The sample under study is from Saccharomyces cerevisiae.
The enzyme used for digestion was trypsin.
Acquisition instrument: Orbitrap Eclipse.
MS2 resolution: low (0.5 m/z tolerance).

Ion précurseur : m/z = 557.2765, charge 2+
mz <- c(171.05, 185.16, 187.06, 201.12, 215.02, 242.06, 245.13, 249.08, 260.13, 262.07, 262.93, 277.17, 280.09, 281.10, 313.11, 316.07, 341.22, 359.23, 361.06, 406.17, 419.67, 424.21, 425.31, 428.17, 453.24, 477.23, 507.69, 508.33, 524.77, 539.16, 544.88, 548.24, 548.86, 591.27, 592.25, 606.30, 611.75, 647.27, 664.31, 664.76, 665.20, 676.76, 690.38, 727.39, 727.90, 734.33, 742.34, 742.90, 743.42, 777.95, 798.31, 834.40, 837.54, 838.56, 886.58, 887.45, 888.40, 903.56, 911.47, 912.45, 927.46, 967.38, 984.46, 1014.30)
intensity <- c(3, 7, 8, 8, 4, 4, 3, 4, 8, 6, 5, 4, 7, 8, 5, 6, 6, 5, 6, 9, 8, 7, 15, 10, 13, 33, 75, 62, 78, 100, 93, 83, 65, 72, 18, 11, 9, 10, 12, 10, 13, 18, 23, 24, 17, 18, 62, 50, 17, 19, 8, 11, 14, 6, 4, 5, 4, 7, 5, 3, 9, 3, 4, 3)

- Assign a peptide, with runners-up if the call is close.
  EFFVTEVDK - 99%

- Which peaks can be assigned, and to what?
  m/z 262.07: y2+
m/z 361.06: y3+
m/z 591.27: y5+
m/z 690.38: y6+
m/z 837.54: y7+
m/z 984.46: y8+
m/z 277.17: b2+
m/z 424.21: b3+
m/z 967.38: b8+
m/z 245.13: y2-NH3+
m/z 406.17: b3-H2O+
m/z 606.30: b5-H2O+
m/z 834.40: b7-H2O+
m/z 249.08: a2+
m/z 548.24: precursor-H2O++
m/z 592.25: y5+ iso1
m/z 838.56: y7+ iso1

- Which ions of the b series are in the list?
  b2, b3 and b8.

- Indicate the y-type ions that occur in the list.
  y2, y3, y5, y6, y7 and y8.

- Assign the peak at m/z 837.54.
  The ion at m/z 837.54 is y7+, corresponding to the last 7 residues (FVTEVDK), charge 1+.

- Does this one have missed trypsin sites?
  It has none.